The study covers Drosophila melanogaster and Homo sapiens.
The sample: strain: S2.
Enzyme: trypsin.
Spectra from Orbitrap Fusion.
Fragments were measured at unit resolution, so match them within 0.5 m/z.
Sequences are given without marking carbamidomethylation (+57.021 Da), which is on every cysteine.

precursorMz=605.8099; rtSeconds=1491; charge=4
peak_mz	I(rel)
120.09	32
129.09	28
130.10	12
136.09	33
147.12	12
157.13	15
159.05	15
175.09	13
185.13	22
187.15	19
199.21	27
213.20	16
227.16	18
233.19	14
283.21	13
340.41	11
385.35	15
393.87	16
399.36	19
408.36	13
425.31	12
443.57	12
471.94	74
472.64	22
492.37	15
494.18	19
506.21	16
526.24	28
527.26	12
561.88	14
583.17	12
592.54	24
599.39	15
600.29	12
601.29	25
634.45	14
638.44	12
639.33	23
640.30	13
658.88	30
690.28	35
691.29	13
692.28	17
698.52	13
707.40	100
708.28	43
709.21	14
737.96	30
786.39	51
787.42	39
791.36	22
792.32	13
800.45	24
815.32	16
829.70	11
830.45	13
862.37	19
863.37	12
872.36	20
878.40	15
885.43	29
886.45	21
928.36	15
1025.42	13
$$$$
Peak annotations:
147.12	y1 +K
506.21	y4 +PFD
872.36	y7 +PLR
658.88	y11^2+
707.40	y12^2+ +P
471.94	y12^3+
800.45	y14^2+ +GE
494.18	b4
878.40	b8
129.09	y1-18
690.28	b6-18
120.09	immonium F
691.29	b6-18 iso1
Peptide call: DLHQLTIGEPDQNSPLRPFDK
ID confidence: 99%
Molecular formula: C106H166N30O35
Monoisotopic mass: 2419.2132 Da
Explained intensity: 31%
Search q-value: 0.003